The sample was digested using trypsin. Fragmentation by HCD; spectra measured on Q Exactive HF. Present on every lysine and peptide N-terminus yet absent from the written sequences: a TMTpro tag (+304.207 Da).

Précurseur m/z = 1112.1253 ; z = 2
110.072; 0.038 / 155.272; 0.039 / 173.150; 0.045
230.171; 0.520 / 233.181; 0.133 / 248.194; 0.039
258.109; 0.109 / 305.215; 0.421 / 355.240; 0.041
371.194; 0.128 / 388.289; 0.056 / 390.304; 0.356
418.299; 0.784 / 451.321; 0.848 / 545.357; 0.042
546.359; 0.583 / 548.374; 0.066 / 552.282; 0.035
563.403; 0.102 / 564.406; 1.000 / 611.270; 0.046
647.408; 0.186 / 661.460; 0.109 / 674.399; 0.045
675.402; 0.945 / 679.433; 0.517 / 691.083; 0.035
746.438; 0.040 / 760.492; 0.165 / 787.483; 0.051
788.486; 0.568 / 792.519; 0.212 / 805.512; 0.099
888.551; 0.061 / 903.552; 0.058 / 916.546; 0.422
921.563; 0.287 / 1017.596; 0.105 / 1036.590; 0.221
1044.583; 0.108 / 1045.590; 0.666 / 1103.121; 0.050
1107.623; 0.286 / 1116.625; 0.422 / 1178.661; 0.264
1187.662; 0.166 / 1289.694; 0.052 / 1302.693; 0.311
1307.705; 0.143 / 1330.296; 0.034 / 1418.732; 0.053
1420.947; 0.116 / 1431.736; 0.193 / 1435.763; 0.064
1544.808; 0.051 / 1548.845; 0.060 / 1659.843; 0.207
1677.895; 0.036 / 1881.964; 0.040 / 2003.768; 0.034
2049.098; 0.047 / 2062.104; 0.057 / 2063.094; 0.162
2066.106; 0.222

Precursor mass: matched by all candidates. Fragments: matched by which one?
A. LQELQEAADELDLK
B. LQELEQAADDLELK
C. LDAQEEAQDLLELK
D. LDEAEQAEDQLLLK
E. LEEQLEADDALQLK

Candidate A: LQELQEAADELDLK. b and y ions with a match: 24 for A, 18 for B, 4 for C, 4 for D and 4 for E.

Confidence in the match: 0.99
Annotation:
258.109	internal QE
305.215	intact tag
371.194	internal QEL
390.304	a(1)
418.299	b(1)
451.321	y(1)
546.359	b(2)
564.406	y(2)
647.408	a(3)
675.402	b(3)
679.433	y(3)
760.492	a(4)
788.486	b(4)
792.519	y(4)
888.551	a(5)
903.552	y(5)-H2O
916.546	b(5)
921.563	y(5)
1017.596	a(6)
1036.590	y(6)
1045.590	b(6)
1103.121	precursor-H2O^2
1107.623	y(7)
1116.625	b(7)
1178.661	y(8)
1187.662	b(8)
1289.694	y(9)-H2O
1302.693	b(9)
1307.705	y(9)
1418.732	y(10)-NH3
1431.736	b(10)
1435.763	y(10)
1544.808	b(11)
1548.845	y(11)
1659.843	b(12)
1677.895	y(12)